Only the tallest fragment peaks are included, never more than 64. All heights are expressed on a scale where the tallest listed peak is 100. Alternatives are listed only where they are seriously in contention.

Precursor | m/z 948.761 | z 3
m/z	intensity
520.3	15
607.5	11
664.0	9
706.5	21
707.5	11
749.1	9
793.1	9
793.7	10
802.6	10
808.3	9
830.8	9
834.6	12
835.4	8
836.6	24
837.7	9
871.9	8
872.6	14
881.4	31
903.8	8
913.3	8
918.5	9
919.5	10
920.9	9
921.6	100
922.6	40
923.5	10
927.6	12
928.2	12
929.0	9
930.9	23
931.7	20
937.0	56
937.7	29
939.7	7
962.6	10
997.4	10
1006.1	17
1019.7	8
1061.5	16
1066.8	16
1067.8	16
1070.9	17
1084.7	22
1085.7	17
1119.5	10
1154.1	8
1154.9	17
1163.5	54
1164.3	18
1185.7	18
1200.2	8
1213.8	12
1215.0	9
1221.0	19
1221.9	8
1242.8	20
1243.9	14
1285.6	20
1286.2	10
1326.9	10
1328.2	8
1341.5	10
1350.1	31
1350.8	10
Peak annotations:
520.3	y4
607.5	b11 2+
664.0	b12 2+
706.5	y5
707.5	y5 isotope
793.1	b14-H2O 2+
830.8	b15 2+
834.6	y6
835.4	y6 isotope
836.6	b8
837.7	b8 isotope
881.4	b16 2+
921.6	y7
922.6	y7 isotope
937.7	b9
962.6	b17 2+
1006.1	b18 2+
1066.8	b10
1084.7	y8
1085.7	y8 isotope
1185.7	y9
1213.8	b11
1215.0	b11 isotope
1221.0	b21 2+
1242.8	y10
1243.9	y10 isotope
1326.9	b12
Match: HTEALNAVTEFLEM(ox)GTYSQWDEEK
Confidence in the match: 99%
PTMs: oxidation on M14 | Formula: C124H182N30O45S | Explained intensity: 49% | Bond coverage: 13 of 23 | Neutral mass: 2843.261 Da | Stretches of unproven order: H1-V8, E13-M14, E22-K24

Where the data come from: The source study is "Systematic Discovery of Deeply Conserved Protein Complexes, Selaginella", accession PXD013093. The material is from Selaginella moellendorffii. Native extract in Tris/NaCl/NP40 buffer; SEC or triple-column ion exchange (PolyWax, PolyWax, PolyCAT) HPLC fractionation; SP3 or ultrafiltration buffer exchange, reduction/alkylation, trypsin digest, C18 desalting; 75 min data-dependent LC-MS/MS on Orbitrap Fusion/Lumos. Sample conditions: run type: fraction series; material: green tissue; extract: native protein extract, size exclusion chromatography; fraction: SEC fraction 05. enzyme=trypsin. The instrument in this experiment was Orbitrap Fusion Lumos. Fragment tolerance: 0.5 m/z.